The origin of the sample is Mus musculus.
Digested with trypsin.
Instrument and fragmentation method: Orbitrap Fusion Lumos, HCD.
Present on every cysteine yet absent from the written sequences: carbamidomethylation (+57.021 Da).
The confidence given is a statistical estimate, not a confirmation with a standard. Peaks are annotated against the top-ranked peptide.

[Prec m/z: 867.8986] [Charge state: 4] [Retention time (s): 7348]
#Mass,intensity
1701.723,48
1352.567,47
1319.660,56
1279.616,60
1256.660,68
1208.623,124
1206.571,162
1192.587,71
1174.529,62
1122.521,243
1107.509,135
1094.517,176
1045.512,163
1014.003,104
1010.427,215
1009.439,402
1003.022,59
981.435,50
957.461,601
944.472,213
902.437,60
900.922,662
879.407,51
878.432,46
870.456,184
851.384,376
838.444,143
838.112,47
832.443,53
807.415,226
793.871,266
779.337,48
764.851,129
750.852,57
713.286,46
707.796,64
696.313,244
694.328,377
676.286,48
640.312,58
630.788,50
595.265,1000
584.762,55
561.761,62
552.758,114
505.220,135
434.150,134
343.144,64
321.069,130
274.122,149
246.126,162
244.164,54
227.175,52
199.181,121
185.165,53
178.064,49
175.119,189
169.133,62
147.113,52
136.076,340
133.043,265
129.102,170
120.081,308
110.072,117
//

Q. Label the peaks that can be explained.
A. 175.119 [y1], 595.265 [y4], 694.328 [y5], 807.415 [y6], 944.472 [y7], 1045.512 [y8], 1192.587 [y9], 1279.616 [y10], 640.312 [y10++], 793.871 [y13++], 851.384 [y14++], 900.922 [y15++], 957.461 [y16++], 1014.003 [y17++], 696.313 [b5], 1009.439 [b8], 505.220 [b8++], 1122.521 [b9], 561.761 [b9++], 552.758 [b9-H2O++], 713.286 [b11-NH3++], 981.435 [a8], 1094.517 [a9], 199.181 [II-CO internal], 227.175 [II internal], 246.126 [LC-CO internal], 274.122 [LC internal], 321.069 [CC internal], 434.150 [LCC internal], 110.072 [H immonium], 120.081 [F immonium], 133.043 [C(cam) immonium], 136.076 [Y immonium]

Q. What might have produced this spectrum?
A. {"YFRDNPSELCCIIVDSGYSFTHIVPYCR": "99%"}

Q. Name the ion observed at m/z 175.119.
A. mz=175.119; ion=y1; description=the last residue (R), charge 1+